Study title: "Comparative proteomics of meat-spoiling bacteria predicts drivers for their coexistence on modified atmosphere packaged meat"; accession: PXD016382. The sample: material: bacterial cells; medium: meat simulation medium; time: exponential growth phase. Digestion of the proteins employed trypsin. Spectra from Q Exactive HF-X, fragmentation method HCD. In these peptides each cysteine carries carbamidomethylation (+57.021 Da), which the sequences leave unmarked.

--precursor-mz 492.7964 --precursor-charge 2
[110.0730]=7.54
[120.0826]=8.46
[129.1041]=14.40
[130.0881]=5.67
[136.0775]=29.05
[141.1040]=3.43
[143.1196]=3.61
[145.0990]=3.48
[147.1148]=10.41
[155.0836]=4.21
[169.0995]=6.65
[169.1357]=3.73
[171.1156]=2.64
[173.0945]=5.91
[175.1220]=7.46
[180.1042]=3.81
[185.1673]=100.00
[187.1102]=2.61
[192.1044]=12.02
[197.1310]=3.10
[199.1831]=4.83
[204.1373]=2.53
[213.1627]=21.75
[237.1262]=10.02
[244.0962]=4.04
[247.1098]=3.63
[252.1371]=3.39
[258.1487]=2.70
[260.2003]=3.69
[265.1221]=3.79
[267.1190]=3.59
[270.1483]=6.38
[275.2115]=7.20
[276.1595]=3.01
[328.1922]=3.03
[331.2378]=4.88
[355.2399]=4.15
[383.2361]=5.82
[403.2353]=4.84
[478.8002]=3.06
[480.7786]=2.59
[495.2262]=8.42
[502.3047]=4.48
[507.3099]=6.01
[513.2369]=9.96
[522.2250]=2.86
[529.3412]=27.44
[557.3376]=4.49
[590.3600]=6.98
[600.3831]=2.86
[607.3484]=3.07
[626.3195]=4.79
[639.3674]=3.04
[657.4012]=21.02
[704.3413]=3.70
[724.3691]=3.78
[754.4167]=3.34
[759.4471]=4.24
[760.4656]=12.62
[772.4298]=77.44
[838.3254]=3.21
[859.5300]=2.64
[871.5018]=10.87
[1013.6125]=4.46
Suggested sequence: LVDGAPTAIK [about even, 50%]; else LVDGAPTALK [about even, 50%]
The I/L forms fit the peaks equally well.
Labelled peaks, assuming the first: 129.1041 = y1-H2O, 130.0881 = y1-NH3, 141.1040 = int AP-CO, 145.0990 = int TA-CO, 147.1148 = y1, 155.0836 = int TA-H2O, 169.0995 = int AP, 173.0945 = int TA, 185.1673 = a2, 213.1627 = b2, 244.0962 = int DGA, 252.1371 = int APT-H2O, 260.2003 = y2, 270.1483 = int APT, 328.1922 = b3, 331.2378 = y3, 383.2361 = int PTAI, 529.3412 = y5, 600.3831 = y6, 657.4012 = y7, 754.4167 = y8-H2O, 772.4298 = y8, 871.5018 = y9